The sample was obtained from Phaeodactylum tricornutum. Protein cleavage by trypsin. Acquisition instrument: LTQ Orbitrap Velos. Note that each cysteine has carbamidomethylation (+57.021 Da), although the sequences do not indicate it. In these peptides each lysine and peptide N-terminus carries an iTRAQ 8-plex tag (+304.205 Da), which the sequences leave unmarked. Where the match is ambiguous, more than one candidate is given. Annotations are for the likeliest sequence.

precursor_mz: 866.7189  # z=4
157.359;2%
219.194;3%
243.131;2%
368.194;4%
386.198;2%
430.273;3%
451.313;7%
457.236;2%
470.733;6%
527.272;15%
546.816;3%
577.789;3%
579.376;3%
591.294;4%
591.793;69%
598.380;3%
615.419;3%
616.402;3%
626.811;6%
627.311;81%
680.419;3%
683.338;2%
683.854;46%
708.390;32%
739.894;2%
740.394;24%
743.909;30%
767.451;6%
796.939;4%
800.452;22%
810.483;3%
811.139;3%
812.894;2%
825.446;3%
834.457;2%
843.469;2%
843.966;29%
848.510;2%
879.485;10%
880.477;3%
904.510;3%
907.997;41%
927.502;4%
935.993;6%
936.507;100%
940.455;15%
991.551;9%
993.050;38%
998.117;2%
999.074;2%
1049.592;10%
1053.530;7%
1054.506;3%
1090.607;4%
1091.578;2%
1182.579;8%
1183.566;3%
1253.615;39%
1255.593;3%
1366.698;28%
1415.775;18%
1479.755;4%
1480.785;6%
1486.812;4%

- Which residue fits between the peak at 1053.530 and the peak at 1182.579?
  Delta = 129.049; match: glutamate (E) (residue mass 129.043).

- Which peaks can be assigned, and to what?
  int(EI) = 243.13; y1+ = 451.31; y3+ = 579.38; y4+ = 680.42; y11++ = 708.39; y12++ = 743.91; y5+ = 767.45; y13++ = 800.45; y14++ = 843.97; y15++ = 879.49; y6+ = 904.51; y16++ = 908.00; y17-H2O++ = 927.50; y17++ = 936.51; b5+ = 940.46; y7+ = 991.55; y18++ = 993.05; y19++ = 1049.59; b6+ = 1053.53; y8+ = 1090.61; b7+ = 1182.58; b8+ = 1253.62; b9+ = 1366.70; y11+ = 1415.78; y12+ = 1486.81

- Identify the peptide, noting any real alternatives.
  FTEEEIEALILGGASIAPEVVSHSTGAK
P(correct): 99%